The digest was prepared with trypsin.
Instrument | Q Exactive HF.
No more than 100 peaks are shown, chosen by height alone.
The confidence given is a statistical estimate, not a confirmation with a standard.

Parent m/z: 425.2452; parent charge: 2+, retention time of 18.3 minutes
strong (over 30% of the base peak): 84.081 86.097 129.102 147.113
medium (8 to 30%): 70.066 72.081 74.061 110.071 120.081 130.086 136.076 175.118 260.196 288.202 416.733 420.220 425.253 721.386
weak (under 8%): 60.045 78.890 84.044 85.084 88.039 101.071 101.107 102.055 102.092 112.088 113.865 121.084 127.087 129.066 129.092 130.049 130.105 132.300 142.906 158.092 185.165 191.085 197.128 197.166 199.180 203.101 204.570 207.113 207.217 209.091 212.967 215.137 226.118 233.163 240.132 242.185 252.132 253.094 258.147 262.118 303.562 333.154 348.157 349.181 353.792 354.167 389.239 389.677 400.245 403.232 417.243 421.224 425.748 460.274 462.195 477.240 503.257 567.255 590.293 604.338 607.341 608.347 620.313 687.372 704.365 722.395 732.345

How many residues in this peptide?
The peptide is 7 residues long.

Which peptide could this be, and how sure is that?
KNFAELK
Match confidence: 0.99

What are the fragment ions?
y1 +K: 147.113
y2 +L: 260.196
y3 +E: 389.239
y4 +A: 460.274
y5 +F: 607.341
y6 +N: 721.386
b5: 590.293
y1-H2O: 129.102
y1-NH3: 130.086
y2-H2O: 242.185
y6-NH3: 704.365
b2-NH3: 226.118
a1: 101.107
p-NH3 2+: 416.733
internal NFA: 333.154
internal FAE: 348.157
internal NFAE: 462.195
Imm-E-H2O: 84.044
Imm-K-NH3: 84.081
Imm-L/I: 86.097
Imm-E: 102.055
Imm-F: 120.081
Imm-K-NH3 isotope: 85.084
Imm-F isotope: 121.084
y1-H2O isotope: 130.105
y5 isotope: 608.347
y6 isotope: 722.395

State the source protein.
Large ribosomal subunit protein uL30 (RPL7, Q58DT1), residues 23 to 29; number of other genes with the same peptide: 3.

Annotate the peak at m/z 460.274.
At m/z 460.274: y4, corresponding to the last 4 residues (AELK), charge 1+.